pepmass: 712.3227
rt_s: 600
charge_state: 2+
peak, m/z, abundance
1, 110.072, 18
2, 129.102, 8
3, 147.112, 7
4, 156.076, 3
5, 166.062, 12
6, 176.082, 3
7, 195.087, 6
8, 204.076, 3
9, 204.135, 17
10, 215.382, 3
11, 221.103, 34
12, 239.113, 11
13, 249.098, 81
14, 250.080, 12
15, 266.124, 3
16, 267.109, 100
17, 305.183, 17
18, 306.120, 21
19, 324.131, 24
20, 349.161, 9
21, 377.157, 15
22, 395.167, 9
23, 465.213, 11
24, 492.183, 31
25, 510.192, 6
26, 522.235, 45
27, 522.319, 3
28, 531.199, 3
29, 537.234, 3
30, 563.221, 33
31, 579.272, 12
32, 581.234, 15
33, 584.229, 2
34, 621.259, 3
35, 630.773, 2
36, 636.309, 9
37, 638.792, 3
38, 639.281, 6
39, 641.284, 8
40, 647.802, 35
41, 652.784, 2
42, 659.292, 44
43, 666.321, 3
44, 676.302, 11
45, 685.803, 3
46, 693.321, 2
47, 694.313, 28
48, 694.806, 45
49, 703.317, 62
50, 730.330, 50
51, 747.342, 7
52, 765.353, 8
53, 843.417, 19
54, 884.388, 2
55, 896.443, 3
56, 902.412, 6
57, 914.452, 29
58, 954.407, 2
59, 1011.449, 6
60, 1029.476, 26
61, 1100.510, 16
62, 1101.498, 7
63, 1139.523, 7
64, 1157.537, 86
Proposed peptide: EHGADAIAHGC(cam)TGK
Confidence in the match: very strong, 99%
Formula: C57H90N20O21S
Precursor mass error: -0.1 ppm
Explained intensity: 84%
Protein: Argininosuccinate synthase (argG, Q0RFB2)
Precursor neutral mass: 1422.631 Da
Fragment assignments: immonium H 110.07, y1-H2O 129.10, y1 147.11, internal-HG 195.09, y2 204.14, a2 239.11, b2-H2O 249.10, internal-HGA 266.12, b2 267.11, y3 305.18, b3-H2O 306.12, b3 324.13, b4-H2O 377.16, b4 395.17, y4 465.21, b5-H2O 492.18, b5 510.19, y5 522.24, b6-H2O 563.22, y12++ 579.27, b6 581.23, y13-H2O++ 638.79, y6-H2O 641.28, y13++ 647.80, y6 659.29, a7 666.32, b7-H2O 676.30, b7 694.31, prec-H2O++ 703.32, y7 730.33, b8-H2O 747.34, b8 765.35, y8 843.42, y9-H2O 896.44, b9 902.41, y9 914.45, y10 1029.48, y11 1100.51, y12-H2O 1139.52, y12 1157.54

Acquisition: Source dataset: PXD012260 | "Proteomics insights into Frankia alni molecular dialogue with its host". Taxonomy: Frankia alni ACN14a. The sample: strain: ACN14a. The peptides come from proteins digested with trypsin. MS used: Q Exactive.